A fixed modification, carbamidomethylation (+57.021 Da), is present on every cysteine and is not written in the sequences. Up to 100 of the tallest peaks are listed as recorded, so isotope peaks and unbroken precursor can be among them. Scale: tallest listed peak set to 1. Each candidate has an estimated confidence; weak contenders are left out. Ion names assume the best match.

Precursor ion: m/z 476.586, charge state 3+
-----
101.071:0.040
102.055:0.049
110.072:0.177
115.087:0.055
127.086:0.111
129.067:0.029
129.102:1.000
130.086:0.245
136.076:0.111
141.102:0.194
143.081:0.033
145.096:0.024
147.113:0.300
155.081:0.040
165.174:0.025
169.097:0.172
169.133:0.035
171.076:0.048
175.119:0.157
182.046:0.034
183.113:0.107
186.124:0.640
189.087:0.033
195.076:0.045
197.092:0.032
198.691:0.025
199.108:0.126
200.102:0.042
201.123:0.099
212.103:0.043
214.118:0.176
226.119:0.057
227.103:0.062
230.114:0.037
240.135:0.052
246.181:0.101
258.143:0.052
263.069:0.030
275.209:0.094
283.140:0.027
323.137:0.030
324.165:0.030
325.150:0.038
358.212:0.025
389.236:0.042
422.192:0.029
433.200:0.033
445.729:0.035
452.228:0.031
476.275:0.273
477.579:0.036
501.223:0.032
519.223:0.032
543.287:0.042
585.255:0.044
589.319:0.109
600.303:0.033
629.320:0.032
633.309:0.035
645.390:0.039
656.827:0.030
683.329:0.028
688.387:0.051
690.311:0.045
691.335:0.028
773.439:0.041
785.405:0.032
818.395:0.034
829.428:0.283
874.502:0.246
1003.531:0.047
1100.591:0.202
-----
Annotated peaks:
147.113 y1+
275.209 y2+
645.390 y5+
773.439 y6+
874.502 y7+
1003.531 y8+
1100.591 y9+
214.118 b2+
129.102 y1-H2O+
130.086 y1-NH3+
197.092 b2-NH3+
186.124 a2+
101.071 immonium Q
102.055 immonium E
Leading candidate: NVNPETQEQIKK (99%)
Modifications: none | Formula: C60H102N18O22 | Calculated mass: 1426.7416 Da | Backbone bonds with an ion: 8 of 11 | Species: Verticillium dahliae | Measured neutral mass: 1426.736 Da | Order not shown by the fragments: N1-V2, E8-I10

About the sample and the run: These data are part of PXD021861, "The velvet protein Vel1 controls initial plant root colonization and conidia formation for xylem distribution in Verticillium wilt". The sample derives from Verticillium dahliae JR2. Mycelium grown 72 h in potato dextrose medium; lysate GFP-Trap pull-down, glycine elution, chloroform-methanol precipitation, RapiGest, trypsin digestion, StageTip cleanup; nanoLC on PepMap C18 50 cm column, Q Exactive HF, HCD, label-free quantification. Sample details: strain: JR2; material: mycelium; medium: potato dextrose medium; time: 72 h growth; extract: GFP-Trap affinity pull-down. Digested with trypsin. Spectrometer: Q Exactive HF. Fragments with a clear isotope pattern were recalculated as singly charged ions.